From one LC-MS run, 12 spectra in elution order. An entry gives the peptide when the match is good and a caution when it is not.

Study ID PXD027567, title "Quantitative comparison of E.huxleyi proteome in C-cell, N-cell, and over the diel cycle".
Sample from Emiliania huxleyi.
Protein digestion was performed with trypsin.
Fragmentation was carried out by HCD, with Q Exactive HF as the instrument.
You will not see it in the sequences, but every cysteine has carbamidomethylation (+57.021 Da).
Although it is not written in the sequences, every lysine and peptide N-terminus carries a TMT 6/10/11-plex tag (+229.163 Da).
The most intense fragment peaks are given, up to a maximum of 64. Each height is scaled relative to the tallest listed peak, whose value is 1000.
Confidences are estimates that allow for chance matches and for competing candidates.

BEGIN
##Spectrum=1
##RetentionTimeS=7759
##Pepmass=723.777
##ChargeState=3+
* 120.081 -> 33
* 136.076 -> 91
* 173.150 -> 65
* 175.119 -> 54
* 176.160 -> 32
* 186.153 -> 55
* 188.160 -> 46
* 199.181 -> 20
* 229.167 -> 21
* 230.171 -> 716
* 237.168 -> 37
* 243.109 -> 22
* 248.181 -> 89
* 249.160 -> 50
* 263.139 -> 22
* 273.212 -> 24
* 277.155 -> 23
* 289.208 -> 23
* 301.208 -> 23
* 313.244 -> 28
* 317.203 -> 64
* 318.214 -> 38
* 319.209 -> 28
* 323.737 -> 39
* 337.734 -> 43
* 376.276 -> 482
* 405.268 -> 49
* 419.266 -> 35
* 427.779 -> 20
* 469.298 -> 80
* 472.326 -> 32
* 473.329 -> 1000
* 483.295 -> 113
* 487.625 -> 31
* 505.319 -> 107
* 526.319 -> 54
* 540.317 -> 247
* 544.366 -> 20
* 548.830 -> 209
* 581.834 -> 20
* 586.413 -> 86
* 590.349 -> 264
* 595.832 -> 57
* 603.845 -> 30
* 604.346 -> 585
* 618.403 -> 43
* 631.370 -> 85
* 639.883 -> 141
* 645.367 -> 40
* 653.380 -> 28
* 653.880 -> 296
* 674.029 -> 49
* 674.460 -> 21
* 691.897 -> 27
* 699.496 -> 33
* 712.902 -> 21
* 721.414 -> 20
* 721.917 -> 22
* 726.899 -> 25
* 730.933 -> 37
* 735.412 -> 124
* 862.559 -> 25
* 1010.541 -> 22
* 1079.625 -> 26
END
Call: SKYQNQVYLLPK selected as M+1 [99%]
Interpreted peaks: {"473.329": "y2", "230.171": "tag ion", "604.346": "b6++", "376.276": "y1", "653.880": "b7++", "540.317": "b5++", "735.412": "b8++", "483.295": "b4++", "136.076": "imm Y", "586.413": "y3", "317.203": "b1", "595.832": "b6-NH3++", "249.160": "internal YL-CO", "337.734": "b2++", "645.367": "b7-NH3++", "237.168": "y2++", "419.266": "b3++", "699.496": "y4", "1079.625": "b5", "862.559": "y5", "726.899": "b8-NH3++", "277.155": "internal YL", "289.208": "a1", "263.139": "internal VY", "243.109": "internal QN", "674.460": "b2"}

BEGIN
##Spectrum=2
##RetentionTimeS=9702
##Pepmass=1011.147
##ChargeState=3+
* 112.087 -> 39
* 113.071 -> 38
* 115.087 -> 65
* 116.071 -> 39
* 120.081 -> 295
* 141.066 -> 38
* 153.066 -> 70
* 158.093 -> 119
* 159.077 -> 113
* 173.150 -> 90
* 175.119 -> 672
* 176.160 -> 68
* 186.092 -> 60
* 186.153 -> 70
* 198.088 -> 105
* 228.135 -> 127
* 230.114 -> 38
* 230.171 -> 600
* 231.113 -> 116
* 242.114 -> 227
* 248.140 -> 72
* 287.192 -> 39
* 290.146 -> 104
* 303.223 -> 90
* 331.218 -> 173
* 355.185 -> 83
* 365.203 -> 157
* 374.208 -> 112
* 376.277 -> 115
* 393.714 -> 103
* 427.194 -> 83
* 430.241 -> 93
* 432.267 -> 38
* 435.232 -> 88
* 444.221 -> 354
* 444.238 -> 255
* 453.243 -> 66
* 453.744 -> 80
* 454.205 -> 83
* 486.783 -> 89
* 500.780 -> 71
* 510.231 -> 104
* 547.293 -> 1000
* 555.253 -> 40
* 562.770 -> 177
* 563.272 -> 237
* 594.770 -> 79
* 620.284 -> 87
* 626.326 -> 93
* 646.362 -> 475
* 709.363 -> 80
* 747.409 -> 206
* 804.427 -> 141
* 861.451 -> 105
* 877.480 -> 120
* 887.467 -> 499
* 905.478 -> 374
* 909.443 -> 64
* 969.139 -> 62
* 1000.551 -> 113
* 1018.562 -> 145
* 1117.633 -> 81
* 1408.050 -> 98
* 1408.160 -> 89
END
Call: TTDVTGTIIQFTGDDGSAAEM(ox)VMPGDR selected as M+1 [60%]; alternatively TTDVTGTIIQFTGDDGSAAEMVM(ox)PGDR selected as M+1 [30%]
The site of the modification is ambiguous.
Interpreted peaks (first sequence): {"547.293": "b3", "175.119": "y1", "230.171": "tag ion", "887.467": "b7-H2O", "646.362": "b4", "905.478": "b7", "444.221": "y4", "120.081": "imm F", "747.409": "b5", "331.218": "b1", "1018.562": "b8", "804.427": "b6", "877.480": "a7", "158.093": "y1-NH3", "159.077": "internal TG", "1000.551": "b8-H2O", "290.146": "y2", "303.223": "a1", "427.194": "y4-NH3", "112.087": "imm R-NH3", "230.114": "internal SAA", "141.066": "internal TG-H2O", "432.267": "b2"}

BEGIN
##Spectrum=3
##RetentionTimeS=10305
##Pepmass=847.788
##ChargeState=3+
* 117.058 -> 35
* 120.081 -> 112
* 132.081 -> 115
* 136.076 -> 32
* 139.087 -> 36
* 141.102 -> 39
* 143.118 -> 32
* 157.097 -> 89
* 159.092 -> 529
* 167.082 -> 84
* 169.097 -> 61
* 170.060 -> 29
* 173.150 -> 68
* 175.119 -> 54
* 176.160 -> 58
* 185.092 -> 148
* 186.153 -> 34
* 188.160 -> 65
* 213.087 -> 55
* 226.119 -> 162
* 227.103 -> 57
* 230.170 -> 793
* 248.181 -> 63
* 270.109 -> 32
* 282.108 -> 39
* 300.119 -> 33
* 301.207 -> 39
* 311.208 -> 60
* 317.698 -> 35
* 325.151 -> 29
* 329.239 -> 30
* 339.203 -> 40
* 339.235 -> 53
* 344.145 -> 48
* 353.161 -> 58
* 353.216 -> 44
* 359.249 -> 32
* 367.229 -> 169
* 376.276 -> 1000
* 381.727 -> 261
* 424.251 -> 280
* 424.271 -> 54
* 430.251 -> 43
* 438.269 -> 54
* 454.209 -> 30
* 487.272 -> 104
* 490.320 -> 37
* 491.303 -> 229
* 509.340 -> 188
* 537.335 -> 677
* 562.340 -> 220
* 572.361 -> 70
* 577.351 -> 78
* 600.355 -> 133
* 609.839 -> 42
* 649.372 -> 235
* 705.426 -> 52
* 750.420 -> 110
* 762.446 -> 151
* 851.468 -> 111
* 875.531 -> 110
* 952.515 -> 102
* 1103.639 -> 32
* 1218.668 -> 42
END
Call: HGLPAGLLDDPSWTTTSADK selected as M+1 [99%]
Interpreted peaks: {"376.276": "y1", "230.170": "tag ion", "537.335": "b3", "159.092": "imm W", "424.251": "b2", "381.727": "b6++", "649.372": "y4", "491.303": "y2", "562.340": "y3", "509.340": "a3", "367.229": "b1", "226.119": "internal PAG", "762.446": "b6", "185.092": "internal PS", "851.468": "y6", "750.420": "y5", "875.531": "b7", "952.515": "y7", "157.097": "internal PS-CO", "167.082": "internal PS-H2O", "169.097": "internal PA", "213.087": "internal DP", "438.269": "b7++", "339.235": "a1", "705.426": "b5", "344.145": "internal LDD", "353.216": "b5++", "609.839": "b10++", "1218.668": "b10", "339.203": "internal GLPA", "282.108": "internal DPS-H2O", "141.102": "internal PA-CO", "317.698": "b4++", "300.119": "internal DPS", "359.249": "y1-NH3", "1103.639": "b9"}

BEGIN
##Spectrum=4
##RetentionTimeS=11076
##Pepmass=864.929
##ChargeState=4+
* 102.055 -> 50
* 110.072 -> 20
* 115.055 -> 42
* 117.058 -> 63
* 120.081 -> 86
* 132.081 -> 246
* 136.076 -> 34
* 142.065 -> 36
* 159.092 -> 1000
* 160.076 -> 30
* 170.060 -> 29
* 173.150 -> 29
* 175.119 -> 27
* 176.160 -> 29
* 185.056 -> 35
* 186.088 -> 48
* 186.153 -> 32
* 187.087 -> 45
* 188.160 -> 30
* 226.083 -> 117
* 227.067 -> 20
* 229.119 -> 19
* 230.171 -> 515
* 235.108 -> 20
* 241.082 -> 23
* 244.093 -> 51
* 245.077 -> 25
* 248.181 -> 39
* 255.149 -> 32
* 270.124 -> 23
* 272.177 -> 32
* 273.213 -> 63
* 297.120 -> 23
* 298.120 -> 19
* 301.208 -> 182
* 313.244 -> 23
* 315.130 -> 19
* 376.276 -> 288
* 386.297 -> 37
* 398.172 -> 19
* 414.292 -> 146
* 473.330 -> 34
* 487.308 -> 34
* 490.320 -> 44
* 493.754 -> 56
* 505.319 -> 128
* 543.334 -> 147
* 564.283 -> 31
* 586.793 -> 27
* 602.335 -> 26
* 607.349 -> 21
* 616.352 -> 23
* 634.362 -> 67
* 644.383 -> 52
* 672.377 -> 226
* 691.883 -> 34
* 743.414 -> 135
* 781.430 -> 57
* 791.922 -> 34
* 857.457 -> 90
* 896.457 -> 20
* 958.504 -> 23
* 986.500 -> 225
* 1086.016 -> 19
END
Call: AIEEANEWLDDNQDAEKEDFEEK selected as M+2 [98%]
Interpreted peaks: {"159.092": "imm W", "230.171": "tag ion", "376.276": "y1", "672.377": "b4", "986.500": "b7", "301.208": "b1", "543.334": "b3", "414.292": "b2", "743.414": "b5", "505.319": "y2", "226.083": "internal NE-H2O", "857.457": "b6", "120.081": "imm F", "634.362": "y3", "273.213": "a1", "781.430": "y4", "644.383": "a4", "244.093": "internal NE", "102.055": "imm E", "186.088": "internal AN", "386.297": "a2", "487.308": "y2-H2O", "691.883": "y7++", "791.922": "y9++", "602.335": "internal KED", "245.077": "internal ED", "958.504": "a7", "297.120": "internal EAN-H2O", "616.352": "y3-H2O", "896.457": "y5", "227.067": "internal ED-H2O", "315.130": "internal EAN", "229.119": "internal LD"}

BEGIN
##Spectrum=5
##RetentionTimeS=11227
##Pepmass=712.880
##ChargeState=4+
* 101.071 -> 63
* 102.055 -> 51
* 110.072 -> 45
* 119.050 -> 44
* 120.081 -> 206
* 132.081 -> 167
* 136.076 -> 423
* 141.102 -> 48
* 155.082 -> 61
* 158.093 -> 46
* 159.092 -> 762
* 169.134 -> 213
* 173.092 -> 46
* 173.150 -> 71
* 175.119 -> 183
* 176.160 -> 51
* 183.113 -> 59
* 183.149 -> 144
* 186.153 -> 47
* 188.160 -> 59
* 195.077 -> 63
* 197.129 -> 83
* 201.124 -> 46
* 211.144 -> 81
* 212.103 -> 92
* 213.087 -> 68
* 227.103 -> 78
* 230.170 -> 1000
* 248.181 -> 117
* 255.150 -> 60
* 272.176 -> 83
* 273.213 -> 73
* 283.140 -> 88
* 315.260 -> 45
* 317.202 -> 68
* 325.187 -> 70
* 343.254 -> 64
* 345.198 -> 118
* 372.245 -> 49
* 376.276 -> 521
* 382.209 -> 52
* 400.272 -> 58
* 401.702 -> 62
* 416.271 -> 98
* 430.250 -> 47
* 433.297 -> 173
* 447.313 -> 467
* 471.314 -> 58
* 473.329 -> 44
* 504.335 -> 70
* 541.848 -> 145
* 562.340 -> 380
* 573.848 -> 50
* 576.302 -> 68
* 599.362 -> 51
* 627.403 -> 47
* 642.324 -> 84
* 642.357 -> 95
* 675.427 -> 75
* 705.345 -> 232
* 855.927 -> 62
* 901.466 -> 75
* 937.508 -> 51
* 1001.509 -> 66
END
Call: YM(ox)NLPHPGQVQAEYLWIDAK selected as M+1 [80%]
Interpreted peaks: {"230.170": "tag ion", "159.092": "imm W", "376.276": "y1", "447.313": "y2", "136.076": "imm Y", "562.340": "y3", "283.140": "internal PGQ", "642.324": "b9++", "675.427": "y4", "325.187": "internal NLP", "1001.509": "b6", "101.071": "imm Q", "855.927": "b13++", "382.209": "internal PGQV", "937.508": "b6-CH4SO", "102.055": "imm E", "110.072": "imm H"}

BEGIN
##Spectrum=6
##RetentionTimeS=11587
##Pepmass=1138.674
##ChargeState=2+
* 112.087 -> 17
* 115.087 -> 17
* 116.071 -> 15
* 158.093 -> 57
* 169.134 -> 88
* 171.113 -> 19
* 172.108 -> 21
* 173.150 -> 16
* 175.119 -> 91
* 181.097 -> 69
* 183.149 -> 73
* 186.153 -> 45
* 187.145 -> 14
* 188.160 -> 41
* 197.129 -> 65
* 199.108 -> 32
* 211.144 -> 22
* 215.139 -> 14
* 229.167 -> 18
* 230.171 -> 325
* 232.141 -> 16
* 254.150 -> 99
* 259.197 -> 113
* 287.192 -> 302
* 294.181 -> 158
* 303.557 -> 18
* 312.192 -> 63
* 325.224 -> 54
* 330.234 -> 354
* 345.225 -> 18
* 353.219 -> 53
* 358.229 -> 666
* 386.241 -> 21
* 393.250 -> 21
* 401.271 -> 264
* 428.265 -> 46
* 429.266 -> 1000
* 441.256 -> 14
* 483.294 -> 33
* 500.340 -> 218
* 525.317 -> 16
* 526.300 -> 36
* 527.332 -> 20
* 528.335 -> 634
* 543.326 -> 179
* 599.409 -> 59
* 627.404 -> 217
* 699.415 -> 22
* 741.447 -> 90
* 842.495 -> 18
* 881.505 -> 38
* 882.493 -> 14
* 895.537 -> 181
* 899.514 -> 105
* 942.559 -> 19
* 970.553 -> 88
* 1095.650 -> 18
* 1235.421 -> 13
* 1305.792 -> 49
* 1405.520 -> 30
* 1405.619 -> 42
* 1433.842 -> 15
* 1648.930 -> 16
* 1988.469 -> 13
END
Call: GAAVVNTGAPITVPVGVPTLGR selected as M+1 [99%]
Interpreted peaks: {"429.266": "b3", "358.229": "b2", "528.335": "b4", "330.234": "a2", "230.171": "tag ion", "287.192": "b1", "401.271": "a3", "500.340": "a4", "627.404": "b5", "895.537": "y9", "543.326": "y5", "294.181": "internal PIT-H2O", "259.197": "a1", "899.514": "b8", "254.150": "internal PVG", "175.119": "y1", "741.447": "b6", "970.553": "b9", "169.134": "internal VP-CO", "183.149": "internal PI-CO", "181.097": "internal PT-H2O", "197.129": "internal VP", "312.192": "internal PIT", "599.409": "a5", "158.093": "y1-NH3", "353.219": "internal VPVG", "1305.792": "y13", "428.265": "y4-H2O", "881.505": "b8-H2O", "526.300": "y5-NH3", "199.108": "internal PT", "699.415": "y7", "211.144": "internal PI", "942.559": "a9", "171.113": "internal AV", "1095.650": "y11", "345.225": "y3", "842.495": "b7", "112.087": "imm R-NH3", "232.141": "y2", "1648.930": "y17", "525.317": "y5-H2O", "1433.842": "y15", "187.145": "internal IT-CO", "882.493": "b8-NH3", "215.139": "internal IT"}

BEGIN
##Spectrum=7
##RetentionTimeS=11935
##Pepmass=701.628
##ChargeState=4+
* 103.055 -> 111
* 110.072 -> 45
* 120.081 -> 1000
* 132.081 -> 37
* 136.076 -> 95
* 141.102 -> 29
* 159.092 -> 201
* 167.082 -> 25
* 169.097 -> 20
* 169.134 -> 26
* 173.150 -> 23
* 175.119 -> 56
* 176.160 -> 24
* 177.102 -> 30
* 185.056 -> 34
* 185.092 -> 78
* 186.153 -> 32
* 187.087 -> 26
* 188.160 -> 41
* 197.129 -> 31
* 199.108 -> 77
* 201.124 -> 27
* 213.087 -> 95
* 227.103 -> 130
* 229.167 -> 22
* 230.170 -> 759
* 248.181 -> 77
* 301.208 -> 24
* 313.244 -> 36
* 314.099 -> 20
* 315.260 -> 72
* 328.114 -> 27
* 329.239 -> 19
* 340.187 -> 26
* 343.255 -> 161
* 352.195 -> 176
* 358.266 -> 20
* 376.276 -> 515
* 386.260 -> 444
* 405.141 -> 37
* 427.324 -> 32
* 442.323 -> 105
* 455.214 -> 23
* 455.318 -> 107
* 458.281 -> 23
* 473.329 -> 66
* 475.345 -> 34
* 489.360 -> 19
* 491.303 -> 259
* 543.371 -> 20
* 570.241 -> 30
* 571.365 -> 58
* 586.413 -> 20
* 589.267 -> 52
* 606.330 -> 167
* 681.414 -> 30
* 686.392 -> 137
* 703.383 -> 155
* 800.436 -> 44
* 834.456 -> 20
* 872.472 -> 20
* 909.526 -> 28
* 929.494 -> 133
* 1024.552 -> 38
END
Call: IVEDWGFPKPEIDDPDDK selected as M+1 [99%]
Interpreted peaks: {"120.081": "imm F", "230.170": "tag ion", "376.276": "y1", "491.303": "y2", "159.092": "imm W", "352.195": "y4++", "606.330": "y3", "343.255": "b1", "703.383": "y4", "686.392": "b4", "929.494": "b6", "227.103": "internal PE", "455.318": "internal PK", "442.323": "b2", "213.087": "internal DP", "185.092": "internal DP-CO", "199.108": "internal PE-CO", "315.260": "a1", "571.365": "b3", "427.324": "internal PK-CO", "681.414": "internal PKPE", "570.241": "internal PEIDD", "909.526": "internal PKPEID", "328.114": "internal DDP", "340.187": "internal PEI", "455.214": "internal PEID", "358.266": "y1-H2O", "543.371": "a3", "872.472": "b5"}

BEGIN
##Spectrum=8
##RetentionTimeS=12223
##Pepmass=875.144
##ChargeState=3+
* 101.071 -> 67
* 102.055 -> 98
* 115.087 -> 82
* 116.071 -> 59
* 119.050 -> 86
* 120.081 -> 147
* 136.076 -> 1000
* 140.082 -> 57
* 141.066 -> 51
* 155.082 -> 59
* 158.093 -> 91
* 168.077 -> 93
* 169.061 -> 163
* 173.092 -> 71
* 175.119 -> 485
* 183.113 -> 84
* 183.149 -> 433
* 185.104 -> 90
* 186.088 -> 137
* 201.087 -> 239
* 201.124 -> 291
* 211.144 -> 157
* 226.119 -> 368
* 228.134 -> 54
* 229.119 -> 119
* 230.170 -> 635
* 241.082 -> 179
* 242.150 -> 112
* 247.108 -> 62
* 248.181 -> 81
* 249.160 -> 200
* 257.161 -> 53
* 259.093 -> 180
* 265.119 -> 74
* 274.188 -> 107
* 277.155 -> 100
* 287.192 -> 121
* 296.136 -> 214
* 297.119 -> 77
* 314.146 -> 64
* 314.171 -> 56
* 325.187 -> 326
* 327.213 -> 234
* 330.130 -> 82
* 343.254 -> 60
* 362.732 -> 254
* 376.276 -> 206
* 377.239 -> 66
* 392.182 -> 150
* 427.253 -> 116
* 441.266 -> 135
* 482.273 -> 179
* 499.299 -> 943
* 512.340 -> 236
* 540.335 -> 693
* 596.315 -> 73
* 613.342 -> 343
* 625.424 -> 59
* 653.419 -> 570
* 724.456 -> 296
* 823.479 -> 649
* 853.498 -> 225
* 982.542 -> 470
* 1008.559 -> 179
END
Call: GPGVLAEEYLDIQGQPINPQVR selected as M+1 [99%]
Interpreted peaks: {"136.076": "imm Y", "499.299": "y4", "540.335": "b4", "823.479": "y7", "230.170": "tag ion", "653.419": "b5", "175.119": "y1", "982.542": "b8", "183.149": "internal PI-CO", "226.119": "internal QP", "613.342": "y5", "325.187": "internal PIN", "724.456": "b6", "201.124": "internal LD-CO", "201.087": "internal AE", "512.340": "a4", "853.498": "b7", "249.160": "internal YL-CO", "259.093": "internal EE", "1008.559": "y9", "482.273": "y4-NH3", "241.082": "internal EE-H2O", "211.144": "internal PI", "392.182": "internal YLD", "186.088": "internal QG", "441.266": "b3", "287.192": "b1", "229.119": "internal LD", "242.150": "internal IQ", "274.188": "y2", "277.155": "internal YL", "102.055": "imm E", "158.093": "y1-NH3", "330.130": "internal AEE", "596.315": "y5-NH3", "173.092": "internal AE-CO", "101.071": "imm Q", "314.146": "internal QGQ", "625.424": "a5", "155.082": "internal PG", "314.171": "internal LAE", "228.134": "internal IN", "257.161": "y2-NH3"}

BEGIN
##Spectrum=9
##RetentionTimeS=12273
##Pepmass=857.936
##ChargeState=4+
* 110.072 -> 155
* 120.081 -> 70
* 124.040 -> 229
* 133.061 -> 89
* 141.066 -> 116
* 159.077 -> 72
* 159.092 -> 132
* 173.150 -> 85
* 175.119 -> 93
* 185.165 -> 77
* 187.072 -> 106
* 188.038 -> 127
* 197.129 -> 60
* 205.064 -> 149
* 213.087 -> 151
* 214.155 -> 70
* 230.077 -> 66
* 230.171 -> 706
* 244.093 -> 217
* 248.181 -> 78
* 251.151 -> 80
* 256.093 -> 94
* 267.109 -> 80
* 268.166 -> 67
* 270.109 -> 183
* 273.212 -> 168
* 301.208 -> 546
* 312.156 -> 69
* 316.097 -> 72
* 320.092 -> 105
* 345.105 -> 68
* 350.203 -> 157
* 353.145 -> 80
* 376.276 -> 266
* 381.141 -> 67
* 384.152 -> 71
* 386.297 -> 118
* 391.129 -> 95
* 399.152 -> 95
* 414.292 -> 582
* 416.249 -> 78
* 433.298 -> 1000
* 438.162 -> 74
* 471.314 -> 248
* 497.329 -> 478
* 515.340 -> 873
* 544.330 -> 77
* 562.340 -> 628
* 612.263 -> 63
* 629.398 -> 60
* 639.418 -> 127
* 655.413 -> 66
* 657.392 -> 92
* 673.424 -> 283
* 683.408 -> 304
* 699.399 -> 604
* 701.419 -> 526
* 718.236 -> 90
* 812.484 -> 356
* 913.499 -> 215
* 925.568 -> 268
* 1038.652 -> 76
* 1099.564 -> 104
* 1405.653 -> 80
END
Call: ALTWPDGEGM(ox)DQIVDDGGDATLLLHEGK selected as M+1 [90%]
Interpreted peaks: {"433.298": "y2", "515.340": "b3", "230.171": "tag ion", "562.340": "y3", "699.399": "y4", "414.292": "b2", "301.208": "b1", "701.419": "b4", "497.329": "b3-H2O", "812.484": "y5", "683.408": "b4-H2O", "673.424": "a4", "925.568": "y6", "376.276": "y1", "244.093": "internal DQ", "913.499": "b6", "270.109": "internal PDG", "273.212": "a1", "350.203": "y4++", "110.072": "imm H", "213.087": "internal PD", "205.064": "internal GM(ox)", "159.092": "imm W", "386.297": "a2", "187.072": "internal GE", "320.092": "internal GM(ox)D", "1099.564": "b8", "391.129": "internal M(ox)DQ", "399.152": "internal PDGE", "267.109": "internal HE", "251.151": "internal LH", "544.330": "y3-H2O", "1038.652": "y7", "159.077": "internal GE-CO", "345.105": "internal DDGG", "230.077": "internal DGG"}

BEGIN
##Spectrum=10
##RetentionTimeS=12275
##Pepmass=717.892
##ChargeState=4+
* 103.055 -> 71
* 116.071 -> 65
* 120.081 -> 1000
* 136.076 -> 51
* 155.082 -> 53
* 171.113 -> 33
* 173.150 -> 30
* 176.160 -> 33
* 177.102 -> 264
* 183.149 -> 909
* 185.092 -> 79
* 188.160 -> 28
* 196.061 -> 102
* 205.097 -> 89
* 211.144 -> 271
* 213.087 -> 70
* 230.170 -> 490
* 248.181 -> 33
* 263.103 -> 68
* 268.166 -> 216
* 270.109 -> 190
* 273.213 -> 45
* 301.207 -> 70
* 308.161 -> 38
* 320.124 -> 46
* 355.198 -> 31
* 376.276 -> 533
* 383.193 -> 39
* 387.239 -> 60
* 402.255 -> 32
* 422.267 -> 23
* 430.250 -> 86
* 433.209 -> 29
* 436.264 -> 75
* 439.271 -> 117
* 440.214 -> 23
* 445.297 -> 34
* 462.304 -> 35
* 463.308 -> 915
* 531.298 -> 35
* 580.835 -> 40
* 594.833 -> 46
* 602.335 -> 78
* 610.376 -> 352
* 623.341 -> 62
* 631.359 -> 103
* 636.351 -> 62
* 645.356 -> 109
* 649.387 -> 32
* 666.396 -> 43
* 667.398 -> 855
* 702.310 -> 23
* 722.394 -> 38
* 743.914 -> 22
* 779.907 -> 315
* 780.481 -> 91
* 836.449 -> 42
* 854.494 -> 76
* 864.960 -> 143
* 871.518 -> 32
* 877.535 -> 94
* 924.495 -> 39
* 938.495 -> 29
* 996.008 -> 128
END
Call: AETALRPGYTPGDLGFDPLGFSK selected as M+1 [99%]
Interpreted peaks: {"120.081": "imm F", "463.308": "y2", "183.149": "internal PL-CO", "667.398": "y4", "376.276": "y1", "230.170": "tag ion", "610.376": "y3", "779.907": "b13++", "211.144": "internal PL", "177.102": "internal GF-CO", "268.166": "internal PLG", "270.109": "internal PGD", "864.960": "b15++", "996.008": "b17++", "439.271": "y6++", "645.356": "b10++", "877.535": "y6", "780.481": "y5", "205.097": "internal GF", "430.250": "b2", "185.092": "internal DP-CO", "602.335": "b4", "854.494": "b6-NH3", "436.264": "b6++", "301.207": "b1", "213.087": "internal DP", "263.103": "internal FD", "636.351": "b10-H2O++", "155.082": "internal PG", "136.076": "imm Y", "320.124": "internal GFD", "594.833": "b9++", "273.213": "a1", "836.449": "b14++", "383.193": "internal PGDL", "722.394": "b12++", "531.298": "b3", "445.297": "y2-H2O", "171.113": "internal LG", "871.518": "b6", "402.255": "a2", "649.387": "y4-H2O", "433.209": "internal DLGF", "938.495": "b16++", "440.214": "internal PGDLG"}

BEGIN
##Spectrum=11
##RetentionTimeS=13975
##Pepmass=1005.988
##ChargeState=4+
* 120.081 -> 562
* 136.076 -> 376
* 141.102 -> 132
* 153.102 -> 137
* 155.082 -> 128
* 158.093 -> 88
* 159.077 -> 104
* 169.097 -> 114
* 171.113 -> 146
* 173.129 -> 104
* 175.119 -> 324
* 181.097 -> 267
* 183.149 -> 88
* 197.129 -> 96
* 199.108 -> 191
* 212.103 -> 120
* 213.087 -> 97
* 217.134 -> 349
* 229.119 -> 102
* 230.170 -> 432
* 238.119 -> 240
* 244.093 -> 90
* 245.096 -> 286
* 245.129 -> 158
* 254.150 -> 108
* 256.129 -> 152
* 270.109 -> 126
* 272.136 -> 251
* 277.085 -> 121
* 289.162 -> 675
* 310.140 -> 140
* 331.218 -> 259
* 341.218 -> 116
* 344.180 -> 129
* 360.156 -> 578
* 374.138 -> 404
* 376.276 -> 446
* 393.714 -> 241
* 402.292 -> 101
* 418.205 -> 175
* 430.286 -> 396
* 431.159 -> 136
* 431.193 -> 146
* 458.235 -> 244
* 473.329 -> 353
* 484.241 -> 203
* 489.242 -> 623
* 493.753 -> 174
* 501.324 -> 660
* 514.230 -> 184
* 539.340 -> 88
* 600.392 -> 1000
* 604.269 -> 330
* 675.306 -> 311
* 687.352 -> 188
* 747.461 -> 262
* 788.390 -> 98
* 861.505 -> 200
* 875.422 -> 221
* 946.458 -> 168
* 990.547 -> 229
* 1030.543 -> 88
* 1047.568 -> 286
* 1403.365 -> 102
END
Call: TVAVFNEGPM(ox)EFPFDATVAPTGLDSAYASLADAENR selected as M+2 [85%]
Interpreted peaks: {"600.392": "b4", "289.162": "y2", "501.324": "b3", "489.242": "y4", "360.156": "internal PFD", "120.081": "imm F", "230.170": "tag ion", "374.138": "internal PM(ox)E", "430.286": "b2", "136.076": "imm Y", "473.329": "a3", "217.134": "internal FP-CO", "604.269": "y5", "175.119": "y1", "675.306": "y6", "245.096": "internal PM(ox)", "1047.568": "b8", "181.097": "internal PT-H2O", "747.461": "b5", "331.218": "b1", "272.136": "y2-NH3", "238.119": "internal PTG-H2O", "990.547": "b7", "875.422": "y8", "484.241": "internal PTGLD", "861.505": "b6", "199.108": "internal PT", "418.205": "y3", "946.458": "y9", "245.129": "internal FP", "256.129": "internal PTG", "431.193": "internal PFDA", "171.113": "internal VA", "431.159": "internal EGPM(ox)", "141.102": "internal AP-CO", "155.082": "internal GP", "277.085": "internal M(ox)E", "169.097": "internal AP", "159.077": "internal TG", "229.119": "internal LD", "402.292": "a2", "788.390": "y7", "244.093": "internal NE", "158.093": "y1-NH3", "1030.543": "b8-NH3"}

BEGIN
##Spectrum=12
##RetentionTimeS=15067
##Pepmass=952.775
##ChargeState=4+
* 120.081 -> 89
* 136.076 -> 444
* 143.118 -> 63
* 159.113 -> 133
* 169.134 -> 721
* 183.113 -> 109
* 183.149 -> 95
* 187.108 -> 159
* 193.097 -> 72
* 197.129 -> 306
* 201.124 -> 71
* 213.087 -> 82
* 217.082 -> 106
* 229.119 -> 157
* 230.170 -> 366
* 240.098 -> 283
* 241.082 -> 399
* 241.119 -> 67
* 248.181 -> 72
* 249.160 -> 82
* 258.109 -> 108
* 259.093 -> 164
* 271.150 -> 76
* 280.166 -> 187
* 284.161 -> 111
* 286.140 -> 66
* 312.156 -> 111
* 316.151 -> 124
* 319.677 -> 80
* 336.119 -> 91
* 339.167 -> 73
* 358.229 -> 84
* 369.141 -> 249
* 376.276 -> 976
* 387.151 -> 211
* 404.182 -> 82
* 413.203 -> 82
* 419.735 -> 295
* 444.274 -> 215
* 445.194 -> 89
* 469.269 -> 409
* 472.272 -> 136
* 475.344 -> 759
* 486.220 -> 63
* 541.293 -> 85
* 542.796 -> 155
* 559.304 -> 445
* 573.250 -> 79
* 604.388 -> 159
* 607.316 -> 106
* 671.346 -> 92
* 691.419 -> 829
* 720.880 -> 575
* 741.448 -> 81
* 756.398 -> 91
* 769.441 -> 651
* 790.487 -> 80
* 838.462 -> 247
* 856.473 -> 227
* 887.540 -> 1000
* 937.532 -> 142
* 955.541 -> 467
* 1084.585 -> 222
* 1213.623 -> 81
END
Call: QNSPISVEEQVAIIYAGINGYLDTIPVSEVK selected as M+3 [60%]; alternatively QNSPISVEEQVAIIYAGIN(deam)GYLDTIPVSEVK selected as M+2 [30%]
A deamidated peptide is hard to tell from a heavier isotope of the unmodified one.
Interpreted peaks (first sequence): {"887.540": "y6", "376.276": "y1", "691.419": "y4", "475.344": "y2", "169.134": "internal PV-CO", "769.441": "b5", "955.541": "b7", "559.304": "b3", "136.076": "imm Y", "241.082": "internal EE-H2O", "230.170": "tag ion", "197.129": "internal PV", "240.098": "internal EQ-H2O", "369.141": "internal EEQ-H2O", "838.462": "b6-H2O", "856.473": "b6", "1084.585": "b8", "444.274": "y6++", "387.151": "internal EEQ", "259.093": "internal EE", "187.108": "internal SV", "604.388": "y3", "229.119": "internal VE", "937.532": "b7-H2O", "472.272": "b2", "159.113": "internal SV-CO", "316.151": "internal SVE", "284.161": "internal PVS", "183.113": "internal IS-H2O", "258.109": "internal EQ", "217.082": "internal DT", "445.194": "internal SVEE", "541.293": "b3-H2O", "358.229": "b1", "413.203": "internal PVSE", "741.448": "a5", "1213.623": "b9", "790.487": "y5", "201.124": "internal IS", "486.220": "internal VEEQ"}